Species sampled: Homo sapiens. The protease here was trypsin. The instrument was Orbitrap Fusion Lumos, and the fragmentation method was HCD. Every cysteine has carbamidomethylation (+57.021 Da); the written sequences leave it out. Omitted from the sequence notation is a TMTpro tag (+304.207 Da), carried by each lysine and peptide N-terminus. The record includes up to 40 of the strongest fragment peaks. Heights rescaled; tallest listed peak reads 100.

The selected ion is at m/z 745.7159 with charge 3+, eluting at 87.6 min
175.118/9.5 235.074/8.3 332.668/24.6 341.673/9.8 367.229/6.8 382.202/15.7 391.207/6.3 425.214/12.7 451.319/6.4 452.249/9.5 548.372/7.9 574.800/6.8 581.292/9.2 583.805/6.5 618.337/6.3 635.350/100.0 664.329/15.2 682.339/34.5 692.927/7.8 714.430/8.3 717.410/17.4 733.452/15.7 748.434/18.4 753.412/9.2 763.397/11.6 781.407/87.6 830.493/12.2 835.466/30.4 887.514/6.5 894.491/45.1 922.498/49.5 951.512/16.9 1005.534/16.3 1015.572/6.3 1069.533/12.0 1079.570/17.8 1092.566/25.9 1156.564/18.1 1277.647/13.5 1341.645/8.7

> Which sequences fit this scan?
M(+15.99)ETVLGQSM(+15.99)SSLPLSYR [99%]

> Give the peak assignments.
y1 at 175.118, internal-SM(+15.99) at 235.074, y3 at 425.214, b1 at 452.249, b2 at 581.292, b3-CH4SO at 618.337, y5 at 635.350, b3-H2O at 664.329, b3 at 682.339, b4-CH4SO at 717.410, y6 at 748.434, a4 at 753.412, b4-H2O at 763.397, b4 at 781.407, b5-CH4SO at 830.493, y7 at 835.466, b6-CH4SO at 887.514, b5 at 894.491, y8 at 922.498, b6 at 951.512, y9-CH4SO at 1005.534, b7-CH4SO at 1015.572, y9 at 1069.533, b7 at 1079.570, y10-CH4SO at 1092.566, y10 at 1156.564, y12-CH4SO at 1277.647, y12 at 1341.645